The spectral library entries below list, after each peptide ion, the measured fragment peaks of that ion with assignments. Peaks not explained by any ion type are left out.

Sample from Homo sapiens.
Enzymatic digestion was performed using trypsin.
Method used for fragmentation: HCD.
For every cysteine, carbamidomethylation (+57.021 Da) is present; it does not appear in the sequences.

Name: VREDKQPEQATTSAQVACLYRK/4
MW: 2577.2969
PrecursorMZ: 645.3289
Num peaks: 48
101.071 307 Q immonium
133.042 87 C(cam) immonium
199.106 94 int. PE-CO
200.101 83 int. QA
227.102 131 int. PE
303.213 88 y2
355.159 145 int. QPE
369.696 129 b6-H2O++
370.197 198 y5++
378.701 139 b6++
405.717 210 y6++
455.250 161 y7++
466.275 198 y3
491.751 124 b8++
500.244 169 b4
510.769 91 y8-NH3++
555.779 64 b9++
579.360 210 y4
591.293 77 b10++
608.306 126 y16+++
608.642 155 y16+++ M+1
628.342 197 b5
641.070 196 precursor-NH3++++
641.322 307 precursor-NH3++++ M+1
683.337 160 b12-H2O++
692.342 172 b12++
699.363 120 y12++
726.854 314 b13-H2O++
727.354 330 b13-NH3++
734.879 113 y13++
735.864 257 b13++
738.387 96 b6-H2O
739.387 752 y5
756.398 318 b6
762.373 153 b14-H2O++
762.871 218 b14-NH3++
771.378 307 b14++
790.394 64 y14-NH3++
790.895 69 y14-NH3++ M+1
798.907 136 y14++
810.424 999 y6
826.397 66 b15-H2O++
826.896 104 b15-NH3++
835.405 665 b15++
884.943 85 b16++
909.493 451 y7
911.954 187 y16++
1037.557 123 y8
Probability: 99%

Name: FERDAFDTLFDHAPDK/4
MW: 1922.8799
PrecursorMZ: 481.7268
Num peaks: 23
147.113 662 y1
249.123 199 a2
262.139 215 y2
274.626 174 b4++
324.130 311 int. DHA
341.182 72 y3-H2O
359.191 880 y3
400.161 483 int. FDH
415.195 298 y7++
421.181 114 int. DHAP
430.230 478 y4
471.197 457 int. FDHA
471.738 179 y8++
522.262 142 y9++
548.247 599 b4
567.287 292 y5
591.284 563 a5
619.282 999 b5
682.314 338 y6
738.359 221 a6
766.351 171 b6
829.382 575 y7
881.379 281 b7
Probability: 99%

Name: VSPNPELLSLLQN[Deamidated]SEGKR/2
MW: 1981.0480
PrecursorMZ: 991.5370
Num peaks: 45
159.113 41 a2
167.081 127 int. SP-H2O
175.119 260 y1
184.108 180 int. PN-CO
185.092 62 int. SP
187.107 56 b2
199.107 82 int. PE-CO
212.103 999 int. PN
227.102 312 int. PE
266.150 42 b3-H2O
299.135 66 int. SPN
309.156 35 int. PNP
340.186 474 int. PEL
341.145 45 int. NPE
360.235 204 y3
398.202 55 b4
438.197 296 int. PNPE
453.270 160 int. PELL
454.229 53 int. NPEL
489.276 62 y4
523.288 53 y9++
540.302 91 int. PELLS
551.281 176 int. PNPEL
576.309 939 y5
607.271 38 b6-NH3
653.386 48 int. PELLSL
664.366 123 int. PNPELL
673.327 60 y6-H2O
674.308 34 y6-NH3
691.335 479 y6
737.380 53 b7
792.932 78 y14++
801.383 44 y7-H2O
802.366 58 y7-NH3
819.394 320 y7
898.482 33 y16++
932.478 409 y8
1045.562 232 y9
1115.570 48 y10-NH3
1132.593 817 y10
1245.678 491 y11
1358.761 227 y12
1487.805 77 y13
1584.856 498 y14
1698.904 49 y15
Probability: 99%